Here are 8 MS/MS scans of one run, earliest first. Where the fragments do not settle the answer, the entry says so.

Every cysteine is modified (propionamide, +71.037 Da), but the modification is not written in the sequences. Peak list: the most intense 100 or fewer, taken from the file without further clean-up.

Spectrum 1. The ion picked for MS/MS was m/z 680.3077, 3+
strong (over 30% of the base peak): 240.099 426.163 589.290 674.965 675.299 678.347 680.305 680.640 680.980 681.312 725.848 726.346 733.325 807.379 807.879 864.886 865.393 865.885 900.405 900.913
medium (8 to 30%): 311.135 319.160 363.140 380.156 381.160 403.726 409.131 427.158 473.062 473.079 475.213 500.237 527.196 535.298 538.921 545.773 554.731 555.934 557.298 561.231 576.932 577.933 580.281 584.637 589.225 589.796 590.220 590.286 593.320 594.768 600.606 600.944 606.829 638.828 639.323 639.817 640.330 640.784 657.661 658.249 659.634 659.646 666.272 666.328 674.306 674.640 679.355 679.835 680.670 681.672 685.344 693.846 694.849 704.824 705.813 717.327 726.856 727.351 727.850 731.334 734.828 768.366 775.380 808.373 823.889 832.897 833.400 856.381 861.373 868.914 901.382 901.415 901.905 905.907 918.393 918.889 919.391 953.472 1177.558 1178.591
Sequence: (-18.01)-EQADYCVSHM(+15.99)KPYVDGK
Conf.: 75%
Assignments:
240.099 b2+
311.135 b3+
319.160 y3+
403.726 y7++
409.131 b4-NH3+
426.163 b4+
545.773 y9++
561.231 a5+
576.932 y14+++
580.281 y10-H2O++
589.225 b5+
589.290 y10++
589.796 y10++ iso1
600.606 y15+++
600.944 y15+++ iso1
638.828 y11++
674.306 precursor-H2O+++
674.640 precursor-H2O+++ iso1
678.347 y6+
679.355 y6+ iso1
680.305 precursor+++
680.640 precursor+++ iso1
680.980 precursor+++ iso2
681.312 precursor+++ iso3
693.846 y12-CH4SO++
717.327 y12-NH3++
725.848 y12++
726.346 y12++ iso1
775.380 y13-CH4SO++
807.379 y13++
807.879 y13++ iso1
808.373 y13++ iso2
832.897 y14-CH4SO++
833.400 y14-CH4SO++ iso1
856.381 y14-NH3++
864.886 y14++
865.393 y14++ iso1
900.405 y15++
900.913 y15++ iso1
901.415 y15++ iso2
918.393 b15++
953.472 y8+
1177.558 y10+

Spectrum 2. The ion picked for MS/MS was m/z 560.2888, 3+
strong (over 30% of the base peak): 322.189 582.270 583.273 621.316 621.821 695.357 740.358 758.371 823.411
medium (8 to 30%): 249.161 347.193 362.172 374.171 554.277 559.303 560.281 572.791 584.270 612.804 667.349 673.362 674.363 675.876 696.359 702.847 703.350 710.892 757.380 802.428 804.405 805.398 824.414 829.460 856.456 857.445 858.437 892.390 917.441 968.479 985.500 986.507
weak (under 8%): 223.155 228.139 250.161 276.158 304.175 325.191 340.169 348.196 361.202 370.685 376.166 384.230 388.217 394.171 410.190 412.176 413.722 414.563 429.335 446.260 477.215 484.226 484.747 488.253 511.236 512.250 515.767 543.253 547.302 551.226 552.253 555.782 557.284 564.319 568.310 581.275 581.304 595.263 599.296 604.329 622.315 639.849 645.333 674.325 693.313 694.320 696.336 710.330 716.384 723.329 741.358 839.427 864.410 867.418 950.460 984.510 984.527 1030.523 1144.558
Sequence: no peptide assigned

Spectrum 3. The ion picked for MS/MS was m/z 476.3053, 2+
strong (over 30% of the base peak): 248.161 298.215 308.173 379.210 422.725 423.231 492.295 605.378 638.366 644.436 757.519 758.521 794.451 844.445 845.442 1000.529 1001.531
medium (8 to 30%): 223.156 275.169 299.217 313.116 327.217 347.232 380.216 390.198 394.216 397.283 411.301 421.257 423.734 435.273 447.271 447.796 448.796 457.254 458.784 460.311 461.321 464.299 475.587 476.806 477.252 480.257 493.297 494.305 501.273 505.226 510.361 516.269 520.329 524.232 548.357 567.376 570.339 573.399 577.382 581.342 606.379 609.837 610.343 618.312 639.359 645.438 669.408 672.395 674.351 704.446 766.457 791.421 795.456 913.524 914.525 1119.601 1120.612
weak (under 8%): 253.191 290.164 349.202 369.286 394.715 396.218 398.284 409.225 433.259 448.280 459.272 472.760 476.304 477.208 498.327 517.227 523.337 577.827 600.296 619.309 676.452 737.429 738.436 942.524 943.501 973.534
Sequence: GHLALLVTK
Conf.: 99%
Assignments:
248.161 y2+
290.164 b3-H2O+
298.215 internal LAL
299.217 internal LAL iso1
308.173 b3+
347.232 y3+
379.210 b4+
380.216 b4+ iso1
397.283 internal ALLV
398.284 internal ALLV iso1
411.301 internal LALL
435.273 internal HLAL
447.796 y8++
460.311 y4+
464.299 a5+
476.304 precursor++
492.295 b5+
493.297 b5+ iso1
494.305 b5+ iso2
573.399 y5+
577.382 a6+
605.378 b6+
606.379 b6+ iso1
644.436 y6+
645.438 y6+ iso1
676.452 a7+
704.446 b7+
757.519 y7+
758.521 y7+ iso1

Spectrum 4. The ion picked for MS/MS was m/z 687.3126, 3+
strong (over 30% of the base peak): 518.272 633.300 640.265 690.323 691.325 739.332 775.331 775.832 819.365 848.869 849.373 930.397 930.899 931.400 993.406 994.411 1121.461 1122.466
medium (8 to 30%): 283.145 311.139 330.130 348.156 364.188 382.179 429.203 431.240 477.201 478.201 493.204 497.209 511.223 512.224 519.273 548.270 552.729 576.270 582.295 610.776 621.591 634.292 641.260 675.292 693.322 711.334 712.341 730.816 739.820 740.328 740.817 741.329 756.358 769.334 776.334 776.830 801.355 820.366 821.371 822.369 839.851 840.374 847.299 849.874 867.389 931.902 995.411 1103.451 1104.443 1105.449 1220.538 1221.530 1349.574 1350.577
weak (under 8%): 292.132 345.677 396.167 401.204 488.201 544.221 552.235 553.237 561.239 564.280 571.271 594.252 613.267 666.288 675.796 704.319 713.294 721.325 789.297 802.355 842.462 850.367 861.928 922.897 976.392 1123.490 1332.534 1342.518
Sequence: TVYFAEEVQCEGN(+0.98)SFHK
Conf.: 99%
Assignments:
283.145 internal YF-CO
311.139 internal YF
330.130 internal AEE
348.156 internal FAE
364.188 b3+
382.179 internal YFA
431.240 y3+
477.201 internal FAEE
478.201 internal FAEE iso1
488.201 y8-H2O++
497.209 y8++
511.223 internal YFAE
512.224 internal YFAE iso1
518.272 y4+
519.273 y4+ iso1
552.235 y9-H2O++
552.729 y9-NH3++
561.239 y9++
564.280 b5-H2O+
582.295 b5+
610.776 y10++
633.300 y5+
666.288 y11-H2O++
675.292 y11++
675.796 y11++ iso1
690.323 y6+
691.325 y6+ iso1
693.322 b6-H2O+
711.334 b6+
712.341 b6+ iso1
730.816 y12-H2O++
739.820 y12++
775.331 y13++
775.832 y13++ iso1
776.334 y13++ iso2
776.830 y13++ iso3
801.355 y7-H2O+
802.355 y7-H2O+ iso1
819.365 y7+
820.366 y7+ iso1
821.371 y7+ iso2
822.369 y7+ iso3
839.851 y14-H2O++
840.374 b7+
848.869 y14++
849.373 y14++ iso1
849.874 y14++ iso2
930.397 y15++
930.899 y15++ iso1
931.400 y15++ iso2
931.902 y15++ iso3
976.392 y8-NH3+
993.406 y8+
994.411 y8+ iso1
995.411 y8+ iso2
1103.451 y9-H2O+
1104.443 y9-NH3+
1105.449 y9-NH3+ iso1
1121.461 y9+
1122.466 y9+ iso1
1220.538 y10+
1332.534 y11-NH3+
1349.574 y11+
1350.577 y11+ iso1

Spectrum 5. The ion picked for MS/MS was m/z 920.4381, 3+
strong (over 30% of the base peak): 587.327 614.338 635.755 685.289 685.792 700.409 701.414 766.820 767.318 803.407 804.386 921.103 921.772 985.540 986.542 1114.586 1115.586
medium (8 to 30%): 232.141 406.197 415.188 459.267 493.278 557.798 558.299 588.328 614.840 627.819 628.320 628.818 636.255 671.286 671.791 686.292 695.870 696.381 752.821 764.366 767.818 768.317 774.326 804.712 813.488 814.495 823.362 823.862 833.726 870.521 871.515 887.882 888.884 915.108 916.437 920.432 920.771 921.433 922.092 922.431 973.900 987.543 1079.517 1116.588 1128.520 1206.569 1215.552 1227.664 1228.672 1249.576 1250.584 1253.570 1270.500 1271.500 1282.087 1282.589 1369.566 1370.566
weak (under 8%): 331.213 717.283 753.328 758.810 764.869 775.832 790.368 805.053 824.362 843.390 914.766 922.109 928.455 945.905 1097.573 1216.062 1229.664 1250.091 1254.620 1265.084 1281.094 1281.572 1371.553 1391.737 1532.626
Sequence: VVNDDCTHEADVYIEN(+0.98)GIIQQVGR
Conf.: 85%
Assignments:
232.141 y2+
331.213 y3+
406.197 internal YIE
459.267 y4+
493.278 y9++
557.798 y10++
558.299 y10++ iso1
587.327 y5+
588.328 y5+ iso1
614.338 y11++
614.840 y11++ iso1
635.755 b11++
636.255 b11++ iso1
685.289 b12++
685.792 b12++ iso1
686.292 b12++ iso2
695.870 y12++
700.409 y6+
701.414 y6+ iso1
717.283 b6+
766.820 b13++
767.318 b13++ iso1
767.818 b13++ iso2
768.317 b13++ iso3
813.488 y7+
814.495 y7+ iso1
823.362 b14++
823.862 b14++ iso1
824.362 b14++ iso2
870.521 y8+
887.882 b15++
914.766 precursor-NH3+++
915.108 precursor-NH3+++ iso1
920.432 precursor+++
920.771 precursor+++ iso1
921.103 precursor+++ iso2
921.433 precursor+++ iso3
973.900 b17++
985.540 y9+
986.542 y9+ iso1
987.543 y9+ iso2
1097.573 y10-NH3+
1114.586 y10+
1115.586 y10+ iso1
1116.588 y10+ iso2
1215.552 y21-NH3++
1216.062 y21-NH3++ iso1
1227.664 y11+
1228.672 y11+ iso1
1270.500 b11+
1271.500 b11+ iso1
1281.094 y22++
1369.566 b12+
1370.566 b12+ iso1
1532.626 b13+

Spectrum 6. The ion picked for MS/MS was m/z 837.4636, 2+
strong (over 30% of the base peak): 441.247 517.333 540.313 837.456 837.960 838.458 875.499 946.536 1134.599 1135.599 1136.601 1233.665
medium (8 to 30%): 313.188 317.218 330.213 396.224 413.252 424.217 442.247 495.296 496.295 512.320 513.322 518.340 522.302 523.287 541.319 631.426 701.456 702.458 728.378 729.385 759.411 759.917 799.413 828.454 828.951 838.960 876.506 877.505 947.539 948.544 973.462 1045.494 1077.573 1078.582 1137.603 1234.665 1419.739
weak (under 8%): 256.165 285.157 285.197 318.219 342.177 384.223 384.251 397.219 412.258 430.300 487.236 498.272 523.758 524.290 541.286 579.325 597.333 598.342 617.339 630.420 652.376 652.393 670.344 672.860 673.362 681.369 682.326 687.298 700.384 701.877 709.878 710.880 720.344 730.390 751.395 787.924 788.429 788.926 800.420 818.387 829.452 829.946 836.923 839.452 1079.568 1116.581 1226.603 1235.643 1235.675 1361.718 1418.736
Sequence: VGVGQVGMACAISILGK
Conf.: 99%
Assignments:
256.165 b3+
285.157 internal VGQ
313.188 b4+
317.218 y3+
318.219 y3+ iso1
342.177 internal GVGQ
384.223 internal VGQV
413.252 a5+
424.217 b5-NH3+
430.300 y4+
441.247 b5+
442.247 b5+ iso1
512.320 a6+
513.322 a6+ iso1
517.333 y5+
518.340 y5+ iso1
522.302 b6-H2O+
523.287 b6-NH3+
524.290 b6-NH3+ iso1
540.313 b6+
541.319 b6+ iso1
579.325 b7-H2O+
597.333 b7+
617.339 y12++
630.420 y6+
672.860 y13-NH3++
673.362 y13-NH3++ iso1
681.369 y13++
700.384 a8+
701.456 y7+
702.458 y7+ iso1
709.878 y14++
728.378 b8+
729.385 b8+ iso1
730.390 b8+ iso2
759.411 y15++
759.917 y15++ iso1
787.924 y16++
788.429 y16++ iso1
788.926 y16++ iso2
799.413 b9+
800.420 b9+ iso1
828.454 precursor-H2O++
828.951 precursor-NH3++
829.452 precursor-NH3++ iso1
829.946 precursor-NH3++ iso2
837.456 precursor++
837.960 precursor++ iso1
838.458 precursor++ iso2
838.960 precursor++ iso3
875.499 y8+
876.506 y8+ iso1
877.505 y8+ iso2
946.536 y9+
947.539 y9+ iso1
948.544 y9+ iso2
973.462 b10+
1077.573 y10+
1078.582 y10+ iso1
1116.581 y11-H2O+
1134.599 y11+
1135.599 y11+ iso1
1136.601 y11+ iso2
1137.603 y11+ iso3
1226.603 b13-H2O+
1233.665 y12+
1234.665 y12+ iso1
1235.675 y12+ iso2
1361.718 y13+
1418.736 y14+

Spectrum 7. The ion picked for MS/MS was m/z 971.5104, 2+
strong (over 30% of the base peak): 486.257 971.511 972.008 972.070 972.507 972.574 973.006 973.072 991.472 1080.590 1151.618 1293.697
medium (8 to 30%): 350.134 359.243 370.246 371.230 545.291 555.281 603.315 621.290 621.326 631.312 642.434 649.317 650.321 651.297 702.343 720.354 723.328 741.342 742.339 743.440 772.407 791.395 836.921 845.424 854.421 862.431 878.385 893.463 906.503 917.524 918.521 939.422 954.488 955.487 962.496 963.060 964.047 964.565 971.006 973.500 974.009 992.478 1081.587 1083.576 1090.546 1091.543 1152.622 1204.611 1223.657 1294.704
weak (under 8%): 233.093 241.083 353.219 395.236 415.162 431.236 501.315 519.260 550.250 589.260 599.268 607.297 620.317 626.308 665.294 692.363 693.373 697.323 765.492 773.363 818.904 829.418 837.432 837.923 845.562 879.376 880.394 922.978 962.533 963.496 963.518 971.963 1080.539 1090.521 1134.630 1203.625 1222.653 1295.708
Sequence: VGLTN(+0.98)YAAAYCTGLLLAR
Conf.: 99%
Assignments:
350.134 internal N(+0.98)YA
353.219 b4-H2O+
359.243 y3+
371.230 b4+
486.257 b5+
603.315 y11-NH3++
621.326 a6+
631.312 b6-H2O+
642.434 y6+
649.317 b6+
650.321 b6+ iso1
692.363 a7+
693.373 a7+ iso1
702.343 b7-H2O+
720.354 b7+
791.395 b8+
836.921 y15++
862.431 b9+
893.463 y16++
917.524 y8+
918.521 y8+ iso1
962.496 precursor-H2O++
971.511 precursor++
972.008 precursor++ iso1
972.507 precursor++ iso2
973.006 precursor++ iso3
1080.590 y9+
1081.587 y9+ iso1
1151.618 y10+
1152.622 y10+ iso1
1222.653 y11+
1293.697 y12+
1294.704 y12+ iso1
1295.708 y12+ iso2

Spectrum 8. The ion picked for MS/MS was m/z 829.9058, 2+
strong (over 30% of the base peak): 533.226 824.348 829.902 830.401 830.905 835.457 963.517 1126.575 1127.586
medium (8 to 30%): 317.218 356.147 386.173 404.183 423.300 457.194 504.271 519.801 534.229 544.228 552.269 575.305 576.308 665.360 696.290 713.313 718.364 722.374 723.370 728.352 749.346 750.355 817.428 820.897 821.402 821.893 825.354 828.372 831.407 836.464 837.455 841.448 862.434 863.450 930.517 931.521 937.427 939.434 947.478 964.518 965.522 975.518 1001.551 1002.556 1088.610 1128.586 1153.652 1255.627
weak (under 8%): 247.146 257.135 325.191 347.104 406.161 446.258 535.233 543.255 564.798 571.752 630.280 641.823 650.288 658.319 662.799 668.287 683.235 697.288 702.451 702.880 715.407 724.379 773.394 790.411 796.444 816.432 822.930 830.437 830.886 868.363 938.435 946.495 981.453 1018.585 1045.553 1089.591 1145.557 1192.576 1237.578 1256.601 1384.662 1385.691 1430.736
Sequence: (+26.02)-FTEEYQLFEELGK
Conf.: 85%
Assignments:
247.146 a2+
317.218 y3+
386.173 b3-H2O+
404.183 b3+
406.161 internal FEE
446.258 y4+
533.226 b4+
534.229 b4+ iso1
535.233 b4+ iso2
575.305 y5+
576.308 y5+ iso1
696.290 b5+
697.288 b5+ iso1
722.374 y6+
820.897 precursor-H2O++
821.402 precursor-NH3++
824.348 b6+
825.354 b6+ iso1
829.902 precursor++
830.401 precursor++ iso1
830.905 precursor++ iso2
831.407 precursor++ iso3
835.457 y7+
836.464 y7+ iso1
937.427 b7+
938.435 b7+ iso1
946.495 y8-NH3+
963.517 y8+
964.518 y8+ iso1
965.522 y8+ iso2
1126.575 y9+
1127.586 y9+ iso1
1128.586 y9+ iso2
1255.627 y10+
1384.662 y11+

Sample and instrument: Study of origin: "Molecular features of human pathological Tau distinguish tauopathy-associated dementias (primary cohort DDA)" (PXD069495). This one is from Homo sapiens. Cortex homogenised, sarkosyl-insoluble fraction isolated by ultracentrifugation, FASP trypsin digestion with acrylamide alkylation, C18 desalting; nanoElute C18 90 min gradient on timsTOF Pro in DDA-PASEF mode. Conditions of this sample: material: cerebral cortex; clinical group: chronic traumatic encephalopathy; extract: sarkosyl-insoluble fraction. Digestion was done with trypsin. MS/MS acquired on timsTOF Pro.